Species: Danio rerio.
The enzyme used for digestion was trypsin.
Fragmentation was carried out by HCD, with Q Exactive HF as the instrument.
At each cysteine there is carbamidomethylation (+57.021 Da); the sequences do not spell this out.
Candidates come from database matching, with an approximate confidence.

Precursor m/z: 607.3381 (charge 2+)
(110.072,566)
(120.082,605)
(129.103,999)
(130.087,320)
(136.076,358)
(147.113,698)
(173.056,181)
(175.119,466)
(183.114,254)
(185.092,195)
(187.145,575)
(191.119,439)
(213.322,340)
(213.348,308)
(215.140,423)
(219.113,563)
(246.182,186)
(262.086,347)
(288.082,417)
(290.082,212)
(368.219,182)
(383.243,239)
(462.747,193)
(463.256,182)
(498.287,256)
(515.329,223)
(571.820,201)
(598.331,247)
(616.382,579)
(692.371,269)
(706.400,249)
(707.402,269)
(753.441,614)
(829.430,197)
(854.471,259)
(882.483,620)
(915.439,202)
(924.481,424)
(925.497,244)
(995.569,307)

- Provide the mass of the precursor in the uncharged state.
  Evaluating 2 × (m/z − 1.00728) gives 1212.662 Da.

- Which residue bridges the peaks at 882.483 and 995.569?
  The two peaks differ by 113.086; this matches leucine or isoleucine (L/I), residue mass 113.084.

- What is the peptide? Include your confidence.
  AFIEHTVLQR, probability 99%

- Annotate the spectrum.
  882.483: y7
753.441: y6
120.082: imm F
616.382: y5
110.072: imm H
219.113: b2
175.119: y1
191.119: a2
995.569: y8
498.287: y8^2
598.331: p-H2O^2
515.329: y4
571.820: y9^2
368.219: y6-H2O^2